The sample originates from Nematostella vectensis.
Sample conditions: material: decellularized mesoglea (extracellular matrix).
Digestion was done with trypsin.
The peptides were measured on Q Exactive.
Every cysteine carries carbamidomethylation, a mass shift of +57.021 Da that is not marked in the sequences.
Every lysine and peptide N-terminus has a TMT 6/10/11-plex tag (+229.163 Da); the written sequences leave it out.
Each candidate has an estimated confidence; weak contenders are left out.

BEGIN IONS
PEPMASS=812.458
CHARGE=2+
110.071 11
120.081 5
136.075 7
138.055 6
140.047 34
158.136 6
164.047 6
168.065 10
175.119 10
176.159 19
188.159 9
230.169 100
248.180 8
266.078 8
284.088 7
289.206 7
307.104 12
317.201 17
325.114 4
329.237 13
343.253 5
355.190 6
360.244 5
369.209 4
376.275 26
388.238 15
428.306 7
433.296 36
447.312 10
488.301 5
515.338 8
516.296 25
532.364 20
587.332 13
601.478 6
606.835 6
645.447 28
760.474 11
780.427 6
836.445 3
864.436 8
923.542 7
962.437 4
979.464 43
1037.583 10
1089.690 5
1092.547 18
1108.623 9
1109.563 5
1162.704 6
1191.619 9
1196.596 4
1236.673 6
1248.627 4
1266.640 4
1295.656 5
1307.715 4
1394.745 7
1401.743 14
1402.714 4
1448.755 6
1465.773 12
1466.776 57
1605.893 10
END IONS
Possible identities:
#1 VVSPYSAEDAK	90%
Modified residues: only the fixed ones | Elemental formula: C67[13C]8H120N14[15N]2O23 | Monoisotopic mass: 1622.8921 Da | Explained intensity: 26% | Bond coverage: 5 of 10 | From protein: Pyruvate dehydrogenase E1 component subunit beta (NEMVEDRAFT_v1g236978, A7S6S9) | Protein positions: 178-188 | Protein's organism: Nematostella vectensis | Neutral mass: 1622.901 Da | Order not fixed by the main ion series: P4-D9
Fragment annotation:
| m/z | ion |
|---|---|
| 376.275 | y1 |
| 447.312 | y2 |
| 1109.563 | y8 |
| 1196.596 | y9 |
| 1295.656 | y10 |
| 329.237 | b1 |
| 428.306 | b2 |
| 515.338 | b3 |
| 1248.627 | b10 |
| 1092.547 | y8-NH3 |
| 136.075 | immonium Y |
| 230.169 | cleaved tag |